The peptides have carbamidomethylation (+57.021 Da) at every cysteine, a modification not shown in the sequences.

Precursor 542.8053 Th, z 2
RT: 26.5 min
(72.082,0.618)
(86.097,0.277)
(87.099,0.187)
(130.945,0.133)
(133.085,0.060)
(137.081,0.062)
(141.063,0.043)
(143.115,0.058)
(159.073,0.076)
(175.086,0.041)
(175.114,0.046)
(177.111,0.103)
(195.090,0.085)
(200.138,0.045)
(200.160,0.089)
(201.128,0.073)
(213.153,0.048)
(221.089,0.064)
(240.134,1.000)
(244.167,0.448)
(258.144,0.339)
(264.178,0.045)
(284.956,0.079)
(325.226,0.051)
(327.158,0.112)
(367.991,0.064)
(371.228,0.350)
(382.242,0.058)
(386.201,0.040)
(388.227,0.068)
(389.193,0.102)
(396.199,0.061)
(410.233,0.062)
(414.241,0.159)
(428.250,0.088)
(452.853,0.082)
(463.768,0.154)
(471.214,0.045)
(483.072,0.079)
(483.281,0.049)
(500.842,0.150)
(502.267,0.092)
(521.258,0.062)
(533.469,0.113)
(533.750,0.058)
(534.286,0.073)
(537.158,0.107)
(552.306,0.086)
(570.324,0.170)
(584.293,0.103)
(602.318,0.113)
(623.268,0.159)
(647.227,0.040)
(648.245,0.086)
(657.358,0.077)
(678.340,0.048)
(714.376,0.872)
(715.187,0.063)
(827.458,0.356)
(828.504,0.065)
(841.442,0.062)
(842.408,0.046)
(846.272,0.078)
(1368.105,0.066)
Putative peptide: GTVIGSSPAAPK
Match probability: 99%
Other candidates: nothing close
Modifications: none
Calculated monoisotopic mass: 1083.5924 Da
Cleavages seen: 7 of 11
Protein match: Subtilisin-like protease (L484_008170, W9SXT6)
Residues: 527-538
Measured neutral mass: 1083.596 Da
Peak assignments:
- Imm-V, 72.082
- Imm-L/I, 86.097
- b3-H2O, 240.134
- y2, 244.167
- b3, 258.144
- b4, 371.228
- b5-H2O, 410.233
- y9^2, 414.241
- b5, 428.250
- y10^2, 463.768
- parent-NH3^2, 534.286
- y6-H2O, 552.306
- y6, 570.324
- b7-H2O, 584.293
- b7, 602.318
- y7, 657.358
- y8, 714.376
- y9, 827.458
- b10, 841.442

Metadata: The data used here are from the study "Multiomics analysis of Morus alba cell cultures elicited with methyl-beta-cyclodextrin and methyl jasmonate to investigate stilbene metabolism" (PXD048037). Sample source (organism): Morus alba. The sample: material: suspension culture cells; extract: total protein, phenol extraction, tryptic digest; treatment: control (unelicited); time: 24 h. The protease used was trypsin. Spectra were recorded on 6550 iFunnel Q-TOF LC/MS using CID fragmentation.